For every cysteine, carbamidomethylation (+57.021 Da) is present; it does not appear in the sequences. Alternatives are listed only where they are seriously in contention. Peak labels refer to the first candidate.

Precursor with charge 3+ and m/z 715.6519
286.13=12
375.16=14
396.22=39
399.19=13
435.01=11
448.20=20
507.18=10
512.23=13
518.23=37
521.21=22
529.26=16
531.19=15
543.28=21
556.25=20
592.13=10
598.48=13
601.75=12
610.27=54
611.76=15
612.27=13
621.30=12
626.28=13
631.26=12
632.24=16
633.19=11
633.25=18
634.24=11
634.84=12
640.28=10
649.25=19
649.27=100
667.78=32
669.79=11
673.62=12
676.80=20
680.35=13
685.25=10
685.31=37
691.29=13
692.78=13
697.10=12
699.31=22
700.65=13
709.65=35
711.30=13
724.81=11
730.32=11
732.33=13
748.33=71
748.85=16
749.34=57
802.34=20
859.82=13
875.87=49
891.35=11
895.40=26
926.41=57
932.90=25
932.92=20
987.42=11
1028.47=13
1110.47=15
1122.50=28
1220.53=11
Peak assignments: internal SGT[-18.0106]F (375.16), b4 (396.22), y7(2+) (448.20), b9(2+) (512.23), y9(2+) (518.23), y4 (521.21), internal LFHM (529.26), b5 (543.28), y11-NH3(2+) (601.75), y11(2+) (610.27), y5-H2O (631.26), y5-NH3 (632.24), y5 (649.27), y12(2+) (667.78), b6 (680.35), b13(2+) (699.31), p-H2O(3+) (709.65), y13-NH3(2+) (724.81), y6-H2O (730.32), y6 (748.33), b14(2+) (748.85), y7 (895.40), b8 (926.41), y17-NH3(2+) (987.42), b10 (1110.47), y10 (1122.50)
Possible identities:
#1 GPQLFHMDPSGT[-18.0106]FVQCDAR [65%]
#2 GPQLFHMDPS[-18.0106]GTFVQCDAR [25%]
Precursor neutral mass: 2143.934 Da

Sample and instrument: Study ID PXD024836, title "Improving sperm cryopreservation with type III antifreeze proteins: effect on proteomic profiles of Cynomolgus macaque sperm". Recorded for this sample: organism: Macaca fascicularis; material: sperm. The proteins were cleaved with trypsin. Measurements were performed with timsTOF Pro as the instrument.